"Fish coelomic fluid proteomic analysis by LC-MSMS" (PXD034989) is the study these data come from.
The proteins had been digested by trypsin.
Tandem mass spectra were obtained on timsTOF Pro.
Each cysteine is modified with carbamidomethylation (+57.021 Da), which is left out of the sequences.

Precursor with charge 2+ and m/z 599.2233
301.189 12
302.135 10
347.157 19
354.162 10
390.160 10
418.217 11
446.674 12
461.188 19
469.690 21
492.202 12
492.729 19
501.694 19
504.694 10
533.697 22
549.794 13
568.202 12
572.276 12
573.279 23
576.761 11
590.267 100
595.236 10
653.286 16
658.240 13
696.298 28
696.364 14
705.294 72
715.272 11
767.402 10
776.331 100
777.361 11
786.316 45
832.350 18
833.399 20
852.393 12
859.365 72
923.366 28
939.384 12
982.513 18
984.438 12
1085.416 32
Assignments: 590.27 (y5), 705.29 (y6), 776.33 (y7), 923.37 (y8), 859.37 (y8-64), 533.70 (y9-17^2)
Call: NCM(ox)ADGWDGR
Reliability: probable, 90%
Calculated monoisotopic mass: 1196.4339 Da; Precursor mass error: -1.5 ppm; Intensity explained: 42%; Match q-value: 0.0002; Precursor neutral mass: 1196.432 Da; Residues whose order the peaks leave open: N1-C2, G6-R10